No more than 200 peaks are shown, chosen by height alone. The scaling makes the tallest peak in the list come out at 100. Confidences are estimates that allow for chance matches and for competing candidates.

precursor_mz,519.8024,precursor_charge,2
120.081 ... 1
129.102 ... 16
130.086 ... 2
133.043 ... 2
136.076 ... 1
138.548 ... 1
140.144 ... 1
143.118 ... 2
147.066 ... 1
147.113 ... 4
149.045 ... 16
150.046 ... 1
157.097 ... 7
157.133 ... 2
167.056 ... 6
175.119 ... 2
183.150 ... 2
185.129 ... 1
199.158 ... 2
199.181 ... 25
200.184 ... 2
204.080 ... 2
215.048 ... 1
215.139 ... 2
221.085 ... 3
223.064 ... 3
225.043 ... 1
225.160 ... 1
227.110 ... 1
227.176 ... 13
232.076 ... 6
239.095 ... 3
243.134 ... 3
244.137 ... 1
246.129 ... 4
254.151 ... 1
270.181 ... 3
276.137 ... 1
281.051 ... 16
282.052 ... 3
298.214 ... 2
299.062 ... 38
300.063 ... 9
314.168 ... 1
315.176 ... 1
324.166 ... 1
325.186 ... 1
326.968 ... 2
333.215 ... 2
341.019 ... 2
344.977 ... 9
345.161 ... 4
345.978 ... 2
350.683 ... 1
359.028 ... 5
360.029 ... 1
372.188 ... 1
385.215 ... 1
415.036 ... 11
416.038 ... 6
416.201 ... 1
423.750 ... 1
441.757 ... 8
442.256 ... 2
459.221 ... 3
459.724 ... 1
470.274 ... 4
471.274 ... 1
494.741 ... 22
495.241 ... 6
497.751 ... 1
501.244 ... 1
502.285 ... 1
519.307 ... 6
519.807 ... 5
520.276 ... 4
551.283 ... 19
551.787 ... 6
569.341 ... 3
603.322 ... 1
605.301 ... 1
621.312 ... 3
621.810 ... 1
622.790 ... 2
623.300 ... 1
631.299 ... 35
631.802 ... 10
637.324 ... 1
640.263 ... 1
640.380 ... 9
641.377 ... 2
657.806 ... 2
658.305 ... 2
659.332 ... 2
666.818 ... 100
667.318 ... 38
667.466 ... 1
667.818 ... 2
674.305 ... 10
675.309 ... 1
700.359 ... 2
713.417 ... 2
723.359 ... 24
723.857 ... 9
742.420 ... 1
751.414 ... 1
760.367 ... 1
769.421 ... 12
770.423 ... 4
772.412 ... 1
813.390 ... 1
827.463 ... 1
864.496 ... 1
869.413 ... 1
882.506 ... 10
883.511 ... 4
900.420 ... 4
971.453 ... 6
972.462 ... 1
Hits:
  GVLEAVHSVK [0.99]
Mods: none; Precursor mass error: +3.2 ppm; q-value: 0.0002; Precursor neutral mass: 1037.590 Da
Identified fragments: 129.102 a2; 130.086 y1-17; 147.113 y1; 157.097 b2; 270.181 b3; 333.215 y3; 385.215 y7^2+; 441.757 y8^2+; 442.256 y8^2+ isotope; 470.274 y4; 471.274 y4 isotope; 640.380 y6; 641.377 y6 isotope; 751.414 y7-18; 769.421 y7; 770.423 y7 isotope; 864.496 y8-18; 882.506 y8; 883.511 y8 isotope

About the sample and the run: The sample was digested using trypsin. Instrument: LTQ Orbitrap Elite, HCD.